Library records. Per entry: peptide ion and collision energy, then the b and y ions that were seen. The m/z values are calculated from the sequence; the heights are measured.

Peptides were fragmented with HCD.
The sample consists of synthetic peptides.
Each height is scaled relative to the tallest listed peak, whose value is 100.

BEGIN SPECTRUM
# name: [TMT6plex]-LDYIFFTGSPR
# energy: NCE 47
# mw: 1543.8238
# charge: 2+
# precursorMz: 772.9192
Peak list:
175.119 20 (y1)
272.172 20 (y2)
343.254 17 (b1)
359.204 4 (y3)
416.225 7 (y4)
458.281 100 (b2)
517.273 5 (y5)
621.345 49 (b3)
664.341 3 (y6)
734.429 30 (b4)
811.410 3 (y7)
881.497 11 (b5)
924.494 2 (y8)
1028.565 1 (b6)
1087.557 5 (y9)
1202.584 1 (y10)
END SPECTRUM

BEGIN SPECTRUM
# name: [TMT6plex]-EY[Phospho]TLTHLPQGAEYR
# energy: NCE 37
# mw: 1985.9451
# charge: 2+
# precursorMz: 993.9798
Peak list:
175.119 48 (y1)
338.182 46 (y2)
359.213 34 (b1)
538.262 5 (y4)
595.283 14 (y5)
602.242 16 (b2)
703.290 21 (b3)
816.374 22 (b4)
820.395 100 (y7)
917.422 15 (b5)
933.479 30 (y8)
1054.481 27 (b6)
1070.538 20 (y9)
1167.565 18 (b7)
1171.585 14 (y10)
1284.670 8 (y11)
1385.717 5 (y12)
END SPECTRUM

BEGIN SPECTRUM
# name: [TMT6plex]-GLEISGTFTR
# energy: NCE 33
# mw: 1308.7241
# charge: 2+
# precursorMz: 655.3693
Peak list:
175.119 100 (y1)
276.167 11 (y2)
287.192 39 (b1)
400.276 41 (b2)
423.235 7 (y3)
524.283 4 (y4)
529.318 94 (b3)
581.304 13 (y5)
642.402 60 (b4)
668.336 36 (y6)
729.434 34 (b5)
781.420 51 (y7)
786.456 27 (b6)
887.504 61 (b7)
910.463 34 (y8)
1023.547 15 (y9)
1034.572 29 (b8)
1135.620 34 (b9)
END SPECTRUM

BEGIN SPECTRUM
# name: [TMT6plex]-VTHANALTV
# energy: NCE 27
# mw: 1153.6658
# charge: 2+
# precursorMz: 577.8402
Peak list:
219.134 7 (y2)
319.695 2 (b4^2)
332.218 1 (y3)
376.716 22 (b5^2)
412.235 100 (b6^2)
468.777 45 (b7^2)
519.301 29 (b8^2)
567.345 3 (b3)
638.382 4 (b4)
752.425 2 (b5)
823.462 4 (b6)
936.546 5 (b7)
END SPECTRUM

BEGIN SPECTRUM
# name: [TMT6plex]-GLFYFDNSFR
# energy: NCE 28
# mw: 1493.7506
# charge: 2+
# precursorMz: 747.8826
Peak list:
175.119 20 (y1)
287.192 7 (b1)
322.187 3 (y2)
400.276 18 (b2)
409.219 2 (y3)
523.262 100 (y4)
547.344 14 (b3)
710.407 14 (b4)
785.358 5 (y6)
857.476 7 (b5)
948.421 7 (y7)
972.503 56 (b6)
1086.546 3 (b7)
1095.489 8 (y8)
1173.578 6 (b8)
1208.573 3 (y9)
1320.646 5 (b9)
END SPECTRUM

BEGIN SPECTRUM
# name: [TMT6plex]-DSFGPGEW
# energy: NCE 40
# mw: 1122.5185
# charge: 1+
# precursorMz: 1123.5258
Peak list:
205.097 9 (y1)
334.140 1 (y2)
345.197 96 (b1)
391.161 2 (y3)
432.229 100 (b2)
488.214 8 (y4)
545.235 2 (y5)
579.298 47 (b3)
636.319 46 (b4)
733.372 6 (b5)
790.393 11 (b6)
919.436 8 (b7)
END SPECTRUM

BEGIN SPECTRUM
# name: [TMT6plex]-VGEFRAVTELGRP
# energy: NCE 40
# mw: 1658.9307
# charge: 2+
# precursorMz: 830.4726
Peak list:
116.071 43 (y1)
272.172 10 (y2)
329.193 12 (y3)
329.239 73 (b1)
386.260 27 (b2)
442.277 100 (y4)
494.793 10 (b7^2)
515.303 90 (b3)
571.320 10 (y5)
573.325 57 (y10^2)
609.838 47 (b9^2)
662.371 18 (b4)
666.380 24 (b10^2)
672.367 16 (y6)
694.890 29 (b11^2)
771.436 16 (y7)
772.941 78 (b12^2)
818.472 20 (b5)
842.473 29 (y8)
988.578 10 (b7)
1218.668 37 (b9)
1331.707 12 (y12)
1388.774 31 (b11)
END SPECTRUM

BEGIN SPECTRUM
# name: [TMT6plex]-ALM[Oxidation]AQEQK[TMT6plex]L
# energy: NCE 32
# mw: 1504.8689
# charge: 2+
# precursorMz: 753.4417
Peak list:
301.207 100 (b1)
414.291 84 (b2)
489.360 44 (y2)
561.327 38 (b3)
617.418 57 (y3)
632.364 18 (b4)
687.894 86 (b8^2)
746.461 74 (y4)
760.422 17 (b5)
874.520 29 (y5)
889.465 25 (b6)
945.557 55 (y6)
1017.524 10 (b7)
1092.592 20 (y7)
1205.676 19 (y8)
END SPECTRUM

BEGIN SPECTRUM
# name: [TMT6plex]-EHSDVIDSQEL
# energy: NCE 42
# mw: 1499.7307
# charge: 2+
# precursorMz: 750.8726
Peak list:
132.102 11 (y1)
261.145 1 (y2)
359.213 18 (b1)
399.203 32 (b5^2)
455.745 3 (b6^2)
496.272 19 (b2)
513.259 14 (b7^2)
583.304 7 (b3)
698.331 100 (b4)
797.399 38 (b5)
910.483 8 (b6)
1025.510 9 (b7)
1112.542 3 (b8)
END SPECTRUM

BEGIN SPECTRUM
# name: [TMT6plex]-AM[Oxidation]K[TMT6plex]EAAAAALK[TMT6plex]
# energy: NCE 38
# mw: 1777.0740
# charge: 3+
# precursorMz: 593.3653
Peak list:
301.207 29 (b1)
376.276 100 (y1)
448.243 5 (b2)
467.775 35 (b4^2)
489.360 69 (y2)
503.294 30 (b5^2)
538.812 49 (b6^2)
560.397 79 (y3)
574.331 50 (b7^2)
609.849 43 (b8^2)
631.434 82 (y4)
645.368 36 (b9^2)
665.927 38 (y9^2)
701.910 18 (b10^2)
702.471 62 (y5)
739.444 8 (y10^2)
773.508 50 (y6)
844.545 30 (y7)
973.588 11 (y8)
1218.692 3 (b8)
1402.813 10 (b10)
END SPECTRUM

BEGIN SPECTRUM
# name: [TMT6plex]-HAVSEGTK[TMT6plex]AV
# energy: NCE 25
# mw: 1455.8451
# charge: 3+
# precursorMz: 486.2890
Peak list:
118.086 11 (y1)
189.123 29 (y2)
219.637 14 (b2^2)
269.171 57 (b3^2)
312.687 56 (b4^2)
352.729 9 (y5^2)
367.229 23 (b1)
377.208 63 (b5^2)
405.719 49 (b6^2)
417.250 3 (y6^2)
438.266 72 (b2)
456.243 17 (b7^2)
460.766 8 (y7^2)
537.335 100 (b3)
546.381 54 (y3)
624.367 31 (b4)
634.872 29 (b8^2)
647.429 23 (y4)
670.390 12 (b9^2)
704.450 68 (y5)
753.409 22 (b5)
810.431 10 (b6)
833.493 13 (y6)
920.525 20 (y7)
END SPECTRUM

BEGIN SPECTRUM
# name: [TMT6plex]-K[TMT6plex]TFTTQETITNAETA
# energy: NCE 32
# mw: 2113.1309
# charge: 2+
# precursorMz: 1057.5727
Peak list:
191.103 5 (y2)
587.428 9 (b1)
606.273 1 (y6)
647.874 48 (b7^2)
688.476 4 (b2)
698.398 100 (b8^2)
754.940 44 (b9^2)
805.464 41 (b10^2)
835.544 5 (b3)
862.485 33 (b11^2)
898.004 41 (b12^2)
936.592 6 (b4)
962.525 19 (b13^2)
1013.049 4 (b14^2)
1037.640 6 (b5)
1165.698 6 (b6)
1294.741 12 (b7)
1395.788 14 (b8)
1508.872 7 (b9)
1609.920 2 (b10)
END SPECTRUM

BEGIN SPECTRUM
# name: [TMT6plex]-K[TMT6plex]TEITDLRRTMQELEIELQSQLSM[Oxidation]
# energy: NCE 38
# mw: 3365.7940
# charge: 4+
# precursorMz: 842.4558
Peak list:
166.053 55 (y1)
253.085 89 (y2)
366.169 15 (y3)
409.263 6 (b3^2)
573.842 49 (b6^2)
587.428 3 (b1)
630.384 2 (b7^2)
687.722 9 (b13^3)
725.417 7 (b14^3)
768.431 41 (b15^3)
806.126 11 (b16^3)
817.518 3 (b3)
849.140 100 (b17^3)
886.835 43 (b18^3)
929.521 53 (b19^3)
958.532 25 (b20^3)
1001.218 28 (b21^3)
1146.677 34 (b6)
1273.207 7 (b17^2)
END SPECTRUM

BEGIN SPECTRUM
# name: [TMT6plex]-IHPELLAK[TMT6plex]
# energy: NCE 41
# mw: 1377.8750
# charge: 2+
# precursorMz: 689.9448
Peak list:
343.254 100 (b1)
376.276 50 (y1)
447.313 46 (y2)
480.313 55 (b2)
560.397 34 (y3)
673.481 30 (y4)
706.409 12 (b4)
802.524 15 (y5)
819.493 4 (b5)
899.576 90 (y6)
932.577 5 (b6)
1036.635 10 (y7)
END SPECTRUM